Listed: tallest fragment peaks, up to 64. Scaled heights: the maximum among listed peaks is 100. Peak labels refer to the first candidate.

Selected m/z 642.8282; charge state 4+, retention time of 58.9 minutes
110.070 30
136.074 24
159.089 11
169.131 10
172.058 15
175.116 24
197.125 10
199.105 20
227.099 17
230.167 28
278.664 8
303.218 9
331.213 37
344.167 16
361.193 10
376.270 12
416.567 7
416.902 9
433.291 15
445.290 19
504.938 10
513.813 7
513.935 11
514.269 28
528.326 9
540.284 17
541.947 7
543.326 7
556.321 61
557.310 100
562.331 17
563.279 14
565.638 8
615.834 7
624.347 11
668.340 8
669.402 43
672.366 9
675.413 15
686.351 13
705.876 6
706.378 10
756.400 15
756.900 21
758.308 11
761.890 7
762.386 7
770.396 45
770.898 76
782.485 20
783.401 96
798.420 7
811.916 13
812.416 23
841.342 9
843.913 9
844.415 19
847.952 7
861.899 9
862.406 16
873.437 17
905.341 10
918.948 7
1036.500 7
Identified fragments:
- 175.116: y1 +R
- 361.193: y2 +W
- 557.310: y4 +PV
- 686.351: y5 +E
- 783.401: y6 +P
- 331.213: b1 +(tmt)-T
- 556.321: b3 +PQ
- 669.402: b4 +L
- 782.485: b5 +I
- 624.347: b9++
- 416.567: b9+++
- 705.876: b10++ +Y
- 770.396: b11++ +E
- 513.935: b11+++
- 843.913: b12++ +M(ox)
- 344.167: y2-NH3
- 540.284: y4-NH3
- 668.340: y5-H2O
- 615.834: b9-NH3++
- 761.890: b11-NH3++
- 303.218: a1
- 528.326: a3
- 169.131: internal VP-CO
- 197.125: internal VP
- 199.105: internal PE-CO
- 227.099: internal PE
- 110.070: H immonium
- 136.074: Y immonium
- 159.089: W immonium
- 230.167: cleaved tag
- 416.902: b9+++ M+1
- 706.378: b10++ M+1
- 762.386: b11-NH3++ M+1
- 770.898: b11++ M+1
Leading candidate: (tmt)-TPQLIHGRDYEM(ox)VPEPVWR
Chance of being right: 0.99
Elemental formula: C113[13C]4H179N30[15N]O32S; Theoretical neutral mass: 2567.3158 Da; Mass error: -12.5 ppm; Bonds covered: 13 of 18; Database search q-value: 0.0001; Protein match: Ubiquitin carboxyl-terminal hydrolase 32 (Usp32, F8VPZ3); Protein's organism: Mus musculus; Order taken from the database: P2-Q3, H6-D9, P16-V17

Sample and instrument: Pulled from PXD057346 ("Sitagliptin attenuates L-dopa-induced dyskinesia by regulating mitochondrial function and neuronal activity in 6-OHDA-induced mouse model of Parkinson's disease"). Sampled organism(s): Mus musculus. The proteins had been digested by trypsin. Which instrument and fragmentation? Orbitrap Exploris 240 and HCD.